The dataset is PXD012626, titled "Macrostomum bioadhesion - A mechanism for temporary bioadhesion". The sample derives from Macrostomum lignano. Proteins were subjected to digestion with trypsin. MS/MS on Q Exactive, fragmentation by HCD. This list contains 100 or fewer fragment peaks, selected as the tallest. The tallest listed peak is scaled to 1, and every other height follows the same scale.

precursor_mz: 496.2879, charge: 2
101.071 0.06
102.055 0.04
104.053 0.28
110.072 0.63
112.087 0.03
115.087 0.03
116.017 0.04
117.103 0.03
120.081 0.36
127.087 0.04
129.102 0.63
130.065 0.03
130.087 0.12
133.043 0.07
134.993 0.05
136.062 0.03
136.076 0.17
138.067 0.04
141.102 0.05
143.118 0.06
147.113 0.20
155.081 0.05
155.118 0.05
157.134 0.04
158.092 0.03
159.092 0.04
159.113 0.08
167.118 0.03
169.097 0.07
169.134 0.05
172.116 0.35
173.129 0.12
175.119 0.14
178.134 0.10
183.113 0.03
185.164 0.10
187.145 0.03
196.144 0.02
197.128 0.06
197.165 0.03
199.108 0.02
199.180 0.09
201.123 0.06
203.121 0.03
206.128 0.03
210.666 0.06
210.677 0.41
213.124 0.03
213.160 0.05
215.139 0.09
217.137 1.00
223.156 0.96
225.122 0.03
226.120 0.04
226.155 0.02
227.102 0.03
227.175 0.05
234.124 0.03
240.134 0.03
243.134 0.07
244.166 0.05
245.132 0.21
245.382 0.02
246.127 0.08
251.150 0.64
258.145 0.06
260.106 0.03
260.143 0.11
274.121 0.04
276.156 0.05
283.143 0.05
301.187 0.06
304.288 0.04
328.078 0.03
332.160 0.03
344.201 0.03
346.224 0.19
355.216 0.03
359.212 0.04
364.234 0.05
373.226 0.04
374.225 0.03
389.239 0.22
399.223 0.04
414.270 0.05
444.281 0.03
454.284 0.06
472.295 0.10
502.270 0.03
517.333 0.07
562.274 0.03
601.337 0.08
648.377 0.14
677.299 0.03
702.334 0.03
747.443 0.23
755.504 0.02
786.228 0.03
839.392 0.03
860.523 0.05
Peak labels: 147.11 [y1 +K]; 276.16 [y2 +E]; 389.24 [y3 +L]; 517.33 [y4 +K]; 648.38 [y5 +M]; 747.44 [y6 +V]; 374.23 [y6++]; 860.52 [y7 +L]; 245.13 [b2 +ML]; 344.20 [b3 +V]; 129.10 [y1-H2O]; 130.09 [y1-NH3]; 258.15 [y2-H2O]; 217.14 [a2]; 359.21 [int(VMK)]; 373.23 [int(MKL)]; 472.30 [int(LVMK)]; 502.27 [int(MKLE)]; 102.06 [immonium E]; 104.05 [immonium M]
Best hit: MLVMKLEK (confidence 0.99)
Formula: C44H82N10O11S2 | Calculated monoisotopic mass: 990.5606 Da | Mass error: +0.7 ppm | Explained intensity: 33% | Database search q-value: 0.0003 | Neutral mass: 990.561 Da